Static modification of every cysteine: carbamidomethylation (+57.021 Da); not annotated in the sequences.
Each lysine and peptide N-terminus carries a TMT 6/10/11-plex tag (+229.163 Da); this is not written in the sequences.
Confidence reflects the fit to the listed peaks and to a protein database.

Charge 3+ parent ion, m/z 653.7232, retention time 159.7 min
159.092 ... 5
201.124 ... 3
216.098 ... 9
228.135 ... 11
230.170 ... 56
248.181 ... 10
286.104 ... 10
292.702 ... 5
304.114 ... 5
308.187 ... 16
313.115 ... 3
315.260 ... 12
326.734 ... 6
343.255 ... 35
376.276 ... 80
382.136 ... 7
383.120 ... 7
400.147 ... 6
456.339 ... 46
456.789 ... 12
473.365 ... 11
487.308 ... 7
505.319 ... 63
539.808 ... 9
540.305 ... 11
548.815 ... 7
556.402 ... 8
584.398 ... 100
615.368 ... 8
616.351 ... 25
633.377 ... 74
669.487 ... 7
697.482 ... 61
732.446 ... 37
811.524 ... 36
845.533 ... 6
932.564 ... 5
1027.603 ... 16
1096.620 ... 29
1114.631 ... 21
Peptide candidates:
* IIQINTDSLVQEK 0.99
Modifications: only the fixed ones
Molecular formula: C81[13C]8H153N19[15N]2O27
Calculated monoisotopic mass: 1958.1454 Da
Mass error: +1.2 ppm
Intensity explained: 89%
Backbone bonds with an ion: 11 of 12
Protein match: Dedicator of cytokinesis protein 11 (DOCK11, Q5JSL3)
Taxon: Homo sapiens
Order not shown by the fragments: T6-D7
Matched peaks: 584.398 [b_3]; 376.276 [y_1]; 633.377 [y_3]; 505.319 [y_2]; 697.482 [b_4]; 230.170 [intact tag]; 456.339 [b_2]; 732.446 [y_4]; 811.524 [b_5]; 343.255 [b_1]; 1096.620 [b_8-H2O]; 616.351 [y_3-NH3]; 1114.631 [b_8]; 1027.603 [b_7]; 308.187 [y_3-H2O^2]; 315.260 [a_1]; 228.135 [internal IN]; 286.104 [internal TDS-H2O]; 216.098 [internal NT]; 615.368 [y_3-H2O]; 556.402 [a_3]; 669.487 [a_4]; 487.308 [y_2-H2O]; 845.533 [y_5]; 932.564 [y_6]; 304.114 [internal TDS]; 201.124 [internal SL]

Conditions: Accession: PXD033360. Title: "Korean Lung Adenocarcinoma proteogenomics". Sample origin: Homo sapiens. Recorded for this sample: material: lung tissue; clinical group: never-smoker lung adenocarcinoma without EGFR or ALK alteration; extract: tryptic peptides, high-pH reversed-phase fraction, global proteome; fraction: 9. Enzyme used for proteolysis: trypsin. MS2 spectra: HCD, acquired on Q Exactive.